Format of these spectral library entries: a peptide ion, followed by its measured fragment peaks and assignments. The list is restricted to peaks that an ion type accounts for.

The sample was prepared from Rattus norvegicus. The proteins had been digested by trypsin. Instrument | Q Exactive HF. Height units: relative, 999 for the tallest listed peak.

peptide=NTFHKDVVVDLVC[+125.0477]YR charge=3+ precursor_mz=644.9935
#1 (136.076 182) <Y immonium>
#2 (175.119 433) <y1>
#3 (188.103 143) <a2>
#4 (216.097 154) <b2>
#5 (421.711 133) <b7++>
#6 (549.214 106) <y3-NH3>
#7 (566.239 459) <y3>
#8 (665.306 627) <y4>
#9 (743.345 146) <b6>
#10 (778.390 585) <y5>
#11 (842.416 286) <b7>
#12 (893.417 999) <y6>
#13 (941.486 220) <b8>
#14 (992.486 508) <y7>
Estimated probability: 0.99

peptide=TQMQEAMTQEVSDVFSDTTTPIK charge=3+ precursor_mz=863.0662
#1 (230.113 809) <b2>
#2 (357.249 719) <y3>
#3 (458.296 256) <y4>
#4 (618.255 170) <b5>
#5 (660.394 193) <y6>
#6 (671.282 175) <b6-H2O>
#7 (689.288 340) <b6>
#8 (775.423 226) <y7>
#9 (820.325 248) <b7>
#10 (1009.517 999) <y9>
#11 (1108.591 222) <y10>
#12 (1178.461 189) <b10>
#13 (1223.625 273) <y11>
#14 (1310.638 606) <y12>
#15 (1409.701 188) <y13>
Estimated probability: 0.99

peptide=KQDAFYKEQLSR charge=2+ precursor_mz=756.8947
#1 (120.081 128) <F immonium>
#2 (175.119 279) <y1>
#3 (239.151 213) <b2-H2O>
#4 (240.134 303) <b2-NH3>
#5 (244.091 86) <internal QD>
#6 (257.160 241) <b2>
#7 (262.151 110) <y2>
#8 (315.130 116) <internal QDA>
#9 (354.178 87) <b3-H2O>
#10 (355.163 103) <b3-NH3>
#11 (372.184 219) <b3>
#12 (375.235 126) <y3>
#13 (382.176 103) <internal AFY>
#14 (443.224 96) <b4>
#15 (503.293 227) <y4>
#16 (571.301 159) <y9++>
#17 (590.291 94) <b5>
#18 (628.815 96) <y10++>
#19 (629.317 131) <y10++ M+1>
#20 (632.335 315) <y5>
#21 (683.841 235) <y11-H2O++>
#22 (684.334 380) <y11-NH3++>
#23 (692.846 326) <y11++>
#24 (747.885 226) <prec-H2O++>
#25 (748.380 453) <prec-NH3++>
#26 (760.429 495) <y6>
#27 (923.493 715) <y7>
#28 (1070.561 618) <y8>
#29 (1141.596 513) <y9>
#30 (1256.625 999) <y10>
#31 (1367.658 114) <y11-NH3>
#32 (1384.690 319) <y11>
Estimated probability: 0.99

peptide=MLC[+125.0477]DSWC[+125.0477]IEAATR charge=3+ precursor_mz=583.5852
#1 (159.091 427) <W immonium>
#2 (175.119 323) <y1>
#3 (217.136 318) <a2>
#4 (245.132 120) <b2>
#5 (259.140 86) <y2-NH3>
#6 (276.165 84) <y2>
#7 (347.204 244) <y3>
#8 (418.240 646) <y4>
#9 (431.123 108) <internal C[+125.0477]DS>
#10 (457.176 70) <internal LC[+125.0477]D>
#11 (473.186 70) <b3>
#12 (529.271 178) <y5-H2O>
#13 (547.281 999) <y5>
#14 (588.209 58) <b4>
#15 (660.364 400) <y6>
#16 (888.419 195) <y7>
Estimated probability: 0.99